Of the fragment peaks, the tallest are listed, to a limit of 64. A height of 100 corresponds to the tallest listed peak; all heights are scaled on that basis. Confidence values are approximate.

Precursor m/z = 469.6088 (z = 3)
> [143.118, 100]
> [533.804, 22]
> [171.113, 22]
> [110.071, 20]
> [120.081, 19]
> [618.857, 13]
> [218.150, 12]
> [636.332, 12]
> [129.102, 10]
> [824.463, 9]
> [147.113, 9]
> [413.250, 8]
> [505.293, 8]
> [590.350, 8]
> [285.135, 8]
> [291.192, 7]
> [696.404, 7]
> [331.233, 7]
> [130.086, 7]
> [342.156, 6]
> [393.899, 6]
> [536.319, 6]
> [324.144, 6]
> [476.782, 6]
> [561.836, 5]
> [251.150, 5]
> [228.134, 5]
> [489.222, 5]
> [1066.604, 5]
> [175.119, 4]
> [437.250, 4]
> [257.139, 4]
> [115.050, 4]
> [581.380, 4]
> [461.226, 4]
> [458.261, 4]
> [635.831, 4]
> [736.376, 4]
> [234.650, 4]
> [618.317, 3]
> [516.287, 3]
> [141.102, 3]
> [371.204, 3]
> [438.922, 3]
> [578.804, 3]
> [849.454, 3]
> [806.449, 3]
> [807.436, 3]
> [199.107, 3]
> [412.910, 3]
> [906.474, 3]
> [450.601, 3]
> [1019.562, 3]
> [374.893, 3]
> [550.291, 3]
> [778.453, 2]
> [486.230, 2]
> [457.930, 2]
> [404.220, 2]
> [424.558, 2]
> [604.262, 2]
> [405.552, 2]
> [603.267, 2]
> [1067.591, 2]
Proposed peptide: GLGIK[+114.0429]QDIHLAK [high, 99%]
Modifications: a diglycine remnant of ubiquitin on K5 | Molecular formula: C62H107N19O18 | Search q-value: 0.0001 | Species: Mus musculus | Neutral mass: 1405.805 Da
Interpreted peaks:
147.11 y1
218.15 y2
331.23 y3
234.65 y4^2+
581.38 y5
291.19 y5^2+
696.40 y6
824.46 y7
1066.60 y8
533.80 y8^2+
590.35 y9^2+
393.90 y9^3+
618.86 y10^2+
412.91 y10^3+
450.60 y11^3+
171.11 b2
228.13 b3
129.10 y1-H2O
130.09 y1-NH3
806.45 y7-H2O
807.44 y7-NH3
404.22 y7-NH3^2+
143.12 a2
251.15 int. IH
371.20 int. K[+114.0429]Q
413.25 int. GIK[+114.0429]
486.23 int. K[+114.0429]QD
110.07 immonium H

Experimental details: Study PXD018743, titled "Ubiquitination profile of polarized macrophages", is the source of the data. The origin of the sample is Mus musculus. Sample details: material: macrophages; treatment: vehicle (PBS); extract: K-ε-GG ubiquitin remnant peptide enrichment. The digest was prepared with trypsin. Acquisition: HCD on Q Exactive.